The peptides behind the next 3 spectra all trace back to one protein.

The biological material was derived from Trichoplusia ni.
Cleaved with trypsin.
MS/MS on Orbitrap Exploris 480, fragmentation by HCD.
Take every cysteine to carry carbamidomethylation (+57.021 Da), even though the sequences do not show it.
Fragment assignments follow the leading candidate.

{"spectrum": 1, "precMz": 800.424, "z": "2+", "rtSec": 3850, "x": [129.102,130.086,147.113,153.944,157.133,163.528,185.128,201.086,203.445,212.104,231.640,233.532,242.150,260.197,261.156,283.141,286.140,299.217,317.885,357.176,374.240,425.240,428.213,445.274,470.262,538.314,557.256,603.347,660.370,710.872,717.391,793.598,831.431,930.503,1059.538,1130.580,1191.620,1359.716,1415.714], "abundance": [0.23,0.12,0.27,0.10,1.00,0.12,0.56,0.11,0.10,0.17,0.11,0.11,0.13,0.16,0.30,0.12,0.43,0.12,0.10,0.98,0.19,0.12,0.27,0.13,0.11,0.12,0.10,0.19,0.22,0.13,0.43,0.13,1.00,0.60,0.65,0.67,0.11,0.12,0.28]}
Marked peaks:
147.11: y1
261.16: y2
374.24: y3
445.27: y4
603.35: y6
660.37: y7
717.39: y8
831.43: y9
930.50: y10
1059.54: y11
1130.58: y12
1415.71: y15
185.13: b2
242.15: b3
357.18: b4
470.26: b5
129.10: y1-H2O
130.09: y1-NH3
157.13: a2
201.09: int AE
286.14: int IGD
Suggested sequence: AIGDLAEVNGGGTALNK [99%]

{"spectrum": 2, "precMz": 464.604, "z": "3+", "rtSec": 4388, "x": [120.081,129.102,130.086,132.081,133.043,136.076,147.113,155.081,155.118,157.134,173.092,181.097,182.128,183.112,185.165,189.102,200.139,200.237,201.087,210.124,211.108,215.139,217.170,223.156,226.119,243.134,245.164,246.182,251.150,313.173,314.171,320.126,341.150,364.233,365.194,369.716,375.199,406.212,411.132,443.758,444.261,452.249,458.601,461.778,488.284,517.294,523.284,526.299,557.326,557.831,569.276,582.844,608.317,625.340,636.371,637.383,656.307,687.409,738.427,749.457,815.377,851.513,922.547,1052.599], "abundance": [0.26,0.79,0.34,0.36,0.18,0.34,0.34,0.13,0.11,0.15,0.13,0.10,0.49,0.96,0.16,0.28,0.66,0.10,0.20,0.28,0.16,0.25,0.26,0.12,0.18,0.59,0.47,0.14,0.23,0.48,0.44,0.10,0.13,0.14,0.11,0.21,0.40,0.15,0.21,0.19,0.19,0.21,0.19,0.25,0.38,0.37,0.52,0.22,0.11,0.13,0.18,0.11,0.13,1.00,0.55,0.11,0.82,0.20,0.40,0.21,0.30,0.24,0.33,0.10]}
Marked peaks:
147.11: y1
375.20: y3
488.28: y4
625.34: y5
313.17: y5++
738.43: y6
369.72: y6++
851.51: y7
922.55: y8
461.78: y8++
526.30: y9++
582.84: y10++
129.10: y1-H2O
130.09: y1-NH3
608.32: y5-NH3
517.29: y9-H2O++
210.12: b2-H2O
211.11: b2-NH3
452.25: b4-H2O
523.28: b5-H2O
636.37: b6-H2O
749.46: b7-H2O
443.76: b8-H2O++
557.33: b10-H2O++
200.14: a2
458.60: parent-H2O+++
173.09: int EA-CO
201.09: int EA
215.14: int IE-CO
223.16: int IH-CO
243.13: int IE
251.15: int IH
314.17: int IEA
364.23: int LIH
365.19: int HIN
444.26: b8-H2O++ 13C
557.83: b10-H2O++ 13C
Suggested sequence: QVIEALIHINNK [99%]

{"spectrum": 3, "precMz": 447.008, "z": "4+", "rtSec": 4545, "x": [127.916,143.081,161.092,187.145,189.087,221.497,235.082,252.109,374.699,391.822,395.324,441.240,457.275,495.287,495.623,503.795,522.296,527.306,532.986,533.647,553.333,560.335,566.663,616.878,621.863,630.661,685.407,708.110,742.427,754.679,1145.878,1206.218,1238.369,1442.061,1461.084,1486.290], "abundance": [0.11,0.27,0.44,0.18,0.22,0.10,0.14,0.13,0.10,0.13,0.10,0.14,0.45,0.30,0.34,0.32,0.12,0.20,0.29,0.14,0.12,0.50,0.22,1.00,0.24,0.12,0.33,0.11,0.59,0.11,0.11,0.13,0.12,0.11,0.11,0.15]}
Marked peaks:
503.80: y8++
560.34: y9++
616.88: y10++
685.41: y11++
457.28: y11+++
742.43: y12++
495.29: y12+++
532.99: y13+++
566.66: y14+++
189.09: b2
161.09: a2
252.11: int NH
495.62: y12+++ 13C
Suggested sequence: STINHLITFLRGREK [99%]

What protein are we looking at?
Serine/threonine-protein kinase TOR (LOC113507623, A0A7E5WZH8).